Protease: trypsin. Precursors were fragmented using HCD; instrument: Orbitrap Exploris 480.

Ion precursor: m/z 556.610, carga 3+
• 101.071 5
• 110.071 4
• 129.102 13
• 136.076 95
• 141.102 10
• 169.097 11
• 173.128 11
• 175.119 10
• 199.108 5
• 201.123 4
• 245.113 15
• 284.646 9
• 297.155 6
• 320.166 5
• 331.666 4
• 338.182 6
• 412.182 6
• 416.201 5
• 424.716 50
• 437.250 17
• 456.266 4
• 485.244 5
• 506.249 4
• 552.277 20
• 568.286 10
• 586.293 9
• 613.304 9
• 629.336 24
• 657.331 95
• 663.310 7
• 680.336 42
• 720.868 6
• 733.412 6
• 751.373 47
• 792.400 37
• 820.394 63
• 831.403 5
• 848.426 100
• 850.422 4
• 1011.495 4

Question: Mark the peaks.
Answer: 175.119: y1+ +R | 338.182: y2+ +Y | 437.250: y3+ +V | 552.277: y4+ +D | 680.336: y5+ +Q | 751.373: y6+ +A | 848.426: y7+ +P | 424.716: y7++ | 1011.495: y8+ +Y | 506.249: y8++ | 485.244: b4+ | 586.293: b5+ +T | 657.331: b6+ +A | 820.394: b7+ +Y | 663.310: y5-NH3+ | 331.666: y5-H2O++ | 831.403: y7-NH3+ | 416.201: y7-NH3++ | 568.286: b5-H2O+ | 284.646: b5-H2O++ | 320.166: b6-H2O++ | 629.336: a6+ | 792.400: a7+ | 141.102: int. PA-CO | 169.097: int. PA | 173.128: int. VT-CO | 201.123: int. VT | 297.155: int. PAQ | 412.182: int. PAQD | 101.071: imm(Q) | 136.076: imm(Y)

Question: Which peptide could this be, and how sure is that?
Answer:
1. DRNVTAYPAQDVYR - 99%

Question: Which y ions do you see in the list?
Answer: y1, y2, y3, y4, y5, y6, y7 and y8.